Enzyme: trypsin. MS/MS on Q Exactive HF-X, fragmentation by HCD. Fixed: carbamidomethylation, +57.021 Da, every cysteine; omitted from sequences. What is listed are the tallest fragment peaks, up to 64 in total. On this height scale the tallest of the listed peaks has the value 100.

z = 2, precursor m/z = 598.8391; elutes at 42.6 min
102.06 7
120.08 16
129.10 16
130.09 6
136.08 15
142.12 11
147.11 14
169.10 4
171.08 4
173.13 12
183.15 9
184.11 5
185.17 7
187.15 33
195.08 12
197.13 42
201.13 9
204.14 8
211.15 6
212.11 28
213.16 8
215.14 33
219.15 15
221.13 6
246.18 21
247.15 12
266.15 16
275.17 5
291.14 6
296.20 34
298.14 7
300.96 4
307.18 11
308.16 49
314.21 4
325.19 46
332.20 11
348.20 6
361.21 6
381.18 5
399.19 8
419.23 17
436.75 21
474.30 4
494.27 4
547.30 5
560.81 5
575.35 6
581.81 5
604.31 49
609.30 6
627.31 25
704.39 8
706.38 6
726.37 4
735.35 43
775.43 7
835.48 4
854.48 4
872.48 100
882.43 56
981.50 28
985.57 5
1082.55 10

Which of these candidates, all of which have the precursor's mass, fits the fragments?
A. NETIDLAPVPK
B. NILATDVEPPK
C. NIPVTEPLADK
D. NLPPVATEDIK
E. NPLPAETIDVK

NPLPAETIDVK, choice E. How many b and y ions does each candidate match? 1 for A, 1 for B, 4 for C, 5 for D and 12 for E.

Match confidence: 0.99
Matched peaks:
147.11 → y1
246.18 → y2
361.21 → y3
474.30 → y4
575.35 → y5
704.39 → y6
775.43 → y7
872.48 → y8
436.75 → y8^2
985.57 → y9
212.11 → b2
325.19 → b3
129.10 → y1-18
130.09 → y1-17
854.48 → y8-18
195.08 → b2-17
307.18 → b3-18
308.16 → b3-17
604.31 → b6-18
184.11 → a2
298.14 → PAE internal
399.19 → PAET internal
627.31 → PAETID internal
102.06 → imm E
Looks chimeric with: LTVFMGQSGAGK [z=2] - y2 204.14, b2 215.14, y3 275.17, b3 314.21, y4 332.20, y5 419.23, y8 735.35, y9 882.43, y10 981.50, y11 1082.55